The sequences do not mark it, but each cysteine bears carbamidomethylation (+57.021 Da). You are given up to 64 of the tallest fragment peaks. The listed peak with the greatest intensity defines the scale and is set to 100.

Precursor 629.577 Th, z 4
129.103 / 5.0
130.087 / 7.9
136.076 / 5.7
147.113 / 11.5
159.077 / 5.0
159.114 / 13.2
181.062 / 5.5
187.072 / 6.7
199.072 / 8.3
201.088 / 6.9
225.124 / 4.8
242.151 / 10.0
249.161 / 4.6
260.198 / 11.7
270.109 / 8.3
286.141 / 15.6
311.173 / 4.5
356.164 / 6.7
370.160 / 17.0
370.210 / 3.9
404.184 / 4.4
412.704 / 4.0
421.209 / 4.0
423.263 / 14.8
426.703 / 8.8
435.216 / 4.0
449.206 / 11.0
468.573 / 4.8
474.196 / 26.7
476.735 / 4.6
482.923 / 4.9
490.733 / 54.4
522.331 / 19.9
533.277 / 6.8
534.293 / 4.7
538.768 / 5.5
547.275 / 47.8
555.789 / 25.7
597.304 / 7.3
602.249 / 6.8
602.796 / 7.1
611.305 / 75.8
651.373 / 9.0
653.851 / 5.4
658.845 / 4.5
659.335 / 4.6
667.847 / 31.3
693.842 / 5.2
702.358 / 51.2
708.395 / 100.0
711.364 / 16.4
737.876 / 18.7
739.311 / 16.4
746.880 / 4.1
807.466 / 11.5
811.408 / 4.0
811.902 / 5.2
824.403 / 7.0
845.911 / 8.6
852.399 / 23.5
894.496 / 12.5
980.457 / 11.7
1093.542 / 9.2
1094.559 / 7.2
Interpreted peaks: [(147.113, "y1"), (260.198, "y2"), (423.263, "y3"), (522.331, "y4"), (651.373, "y5"), (708.395, "y6"), (807.466, "y7"), (894.496, "y8"), (474.196, "b4"), (602.249, "b5"), (739.311, "b6"), (370.160, "b6^2"), (852.399, "b7"), (426.703, "b7^2"), (980.457, "b8"), (490.733, "b8^2"), (1093.542, "b9"), (547.275, "b9^2"), (611.305, "b10^2"), (667.847, "b11^2"), (711.364, "b12^2"), (746.880, "b13^2"), (811.408, "b14^2"), (129.103, "y1-H2O"), (130.087, "y1-NH3"), (602.796, "b10-NH3^2"), (658.845, "b11-H2O^2"), (659.335, "b11-NH3^2"), (702.358, "b12-H2O^2"), (737.876, "b13-H2O^2"), (845.911, "b15-H2O^2"), (824.403, "a7"), (159.077, "int(SA)"), (187.072, "int(GE)"), (201.088, "int(AE)"), (242.151, "int(IQ)"), (286.141, "int(VGE)"), (370.210, "int(QLQ)"), (449.206, "int(GEVY)"), (136.076, "Imm-Y")]
What it could be: {"DRSDQHIQLQLSAESVGEVYIK": "confident, 99%"}
Mods: none
Molecular formula: C108H175N31O38
Theoretical neutral mass: 2514.2714 Da
Matched intensity: 82%
Bond coverage: 18 of 21
Source protein: Fibroblast growth factor 1 (FGF1, P05230)
Position in protein: 51-72

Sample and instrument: The sample originates from Homo sapiens. The sample was digested using trypsin. The peptide ions were fragmented by HCD.